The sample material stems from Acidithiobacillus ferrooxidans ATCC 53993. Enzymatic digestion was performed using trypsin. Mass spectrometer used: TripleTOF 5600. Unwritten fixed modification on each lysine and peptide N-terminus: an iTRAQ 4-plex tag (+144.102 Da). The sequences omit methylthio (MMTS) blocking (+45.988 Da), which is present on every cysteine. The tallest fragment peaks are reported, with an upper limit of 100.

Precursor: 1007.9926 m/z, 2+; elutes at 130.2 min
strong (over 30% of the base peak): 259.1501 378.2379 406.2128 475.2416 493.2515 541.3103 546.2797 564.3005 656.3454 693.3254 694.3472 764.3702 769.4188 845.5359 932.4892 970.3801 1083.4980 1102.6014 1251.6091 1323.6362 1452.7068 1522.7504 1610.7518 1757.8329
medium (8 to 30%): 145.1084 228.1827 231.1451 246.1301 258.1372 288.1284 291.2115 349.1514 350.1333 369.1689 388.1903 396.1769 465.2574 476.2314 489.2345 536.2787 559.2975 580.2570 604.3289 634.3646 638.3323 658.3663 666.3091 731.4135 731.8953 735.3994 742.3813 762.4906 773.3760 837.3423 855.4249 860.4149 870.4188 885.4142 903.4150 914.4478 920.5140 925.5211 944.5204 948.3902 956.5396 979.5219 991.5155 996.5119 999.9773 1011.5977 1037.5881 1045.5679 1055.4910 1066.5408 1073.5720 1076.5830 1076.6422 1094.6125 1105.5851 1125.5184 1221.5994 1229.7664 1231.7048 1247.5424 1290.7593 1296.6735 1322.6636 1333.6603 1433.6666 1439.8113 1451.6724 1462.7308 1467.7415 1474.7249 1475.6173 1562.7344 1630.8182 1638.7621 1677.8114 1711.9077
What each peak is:
- b(5), 693.3254
- y(3), 541.3103
- b(6), 764.3702
- y(4), 656.3454
- y(5), 769.4188
- y(6), 932.4892
- b(1), 259.1501
- b(2), 406.2128
- y(8), 1102.6014
- b(3), 493.2515
- y(9), 1251.6091
- b(4)-H2O, 546.2797
- b(8), 970.3801
- b(4), 564.3005
- b(3)-H2O, 475.2416
- y(1), 291.2115
- whole tag, 145.1084
- y(7), 1045.5679
- b(3)-NH3, 476.2314
- y(4)-H2O, 638.3323
- a(3), 465.2574
- y(11), 1451.6724
- y(11)-H2O, 1433.6666
Candidate: NFSAEACGLYLDYSK [high, 99%]
Modified residues: only the fixed ones
Precursor mass error: +14.2 ppm
Backbone bonds with an ion: 13 of 14
Protein: Glucose-6-phosphate isomerase (pgi, B7J9B5)
Measured neutral mass: 2013.971 Da
Order not fixed by the main ion series: Y13-S14